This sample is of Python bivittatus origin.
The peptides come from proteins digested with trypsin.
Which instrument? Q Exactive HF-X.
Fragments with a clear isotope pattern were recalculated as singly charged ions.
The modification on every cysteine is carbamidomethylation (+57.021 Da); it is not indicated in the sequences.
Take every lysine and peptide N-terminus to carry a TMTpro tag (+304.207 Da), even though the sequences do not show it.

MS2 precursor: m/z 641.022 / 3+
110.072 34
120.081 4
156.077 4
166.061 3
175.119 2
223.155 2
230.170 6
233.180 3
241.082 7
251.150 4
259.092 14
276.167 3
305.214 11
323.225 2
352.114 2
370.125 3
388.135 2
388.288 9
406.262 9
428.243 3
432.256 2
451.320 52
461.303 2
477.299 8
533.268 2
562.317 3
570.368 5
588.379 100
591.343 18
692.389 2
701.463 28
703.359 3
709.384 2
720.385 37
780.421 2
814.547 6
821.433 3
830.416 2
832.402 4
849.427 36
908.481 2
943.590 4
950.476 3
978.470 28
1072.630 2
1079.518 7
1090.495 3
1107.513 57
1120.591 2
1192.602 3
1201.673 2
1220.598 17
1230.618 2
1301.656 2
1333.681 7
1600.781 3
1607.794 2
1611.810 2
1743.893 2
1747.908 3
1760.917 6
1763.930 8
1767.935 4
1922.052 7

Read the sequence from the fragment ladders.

Given a precursor m/z of 641.022 and a charge of 3+, the neutral mass equals 1920.044 Da.

From the C-terminus, the y series, with water plus one proton (19.018) as its origin:
y1 451.320: +432.302 = K(+304.21)
y2 588.379: +137.059 = H
y3 701.463: +113.084 = L/I
y4 814.547: +113.084 = L/I
y5 943.590: +129.043 = E
y6 1072.630: +129.040 = E
y7 1201.673: +129.043 = E
From: last y ion; to: whole peptide (MH+); difference: 719.38 = a gap, not read here

For the b series, read from the N-terminus and start from a proton (1.007):
b1 406.262: +405.255 = T with the terminal +304.21
b2 477.299: +71.037 = A
b3 591.343: +114.044 = N
b4 720.385: +129.042 = E
b5 849.427: +129.042 = E
b6 978.470: +129.043 = E
b7 1107.513: +129.043 = E
b8 1220.598: +113.085 = L/I
b9 1333.681: +113.083 = L/I
Whole peptide (MH+, less water) minus the last b ion: 569.36 = a gap (could be H + K(+304.21), in either order)

TANEEEEIIHK, calculated mass 1920.045 Da, is the peptide that was matched. The steps do not tell L from I, so the letters chosen there are not shown by the ladders.

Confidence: 0.99
Fragment ions:
y1 +K 451.320
y2 +H 588.379
y3 +I 701.463
y4 +I 814.547
y5 +E 943.590
y6 +E 1072.630
y7 +E 1201.673
b1 +T 406.262
b2 +A 477.299
b3 +N 591.343
b4 +E 720.385
b5 +E 849.427
b6 +E 978.470
b7 +E 1107.513
b8 +I 1220.598
b9 +I 1333.681
y2-H2O 570.368
b4-NH3 703.359
b5-NH3 832.402
b7-NH3 1090.495
a4 692.389
a5 821.433
a6 950.476
a7 1079.518
a8 1192.602
int. IH-CO 223.155
int. EE-H2O 241.082
int. IH 251.150
int. EE 259.092
int. EEE-H2O 370.125
int. EEE 388.135
imm. H 110.072
intact tag 305.214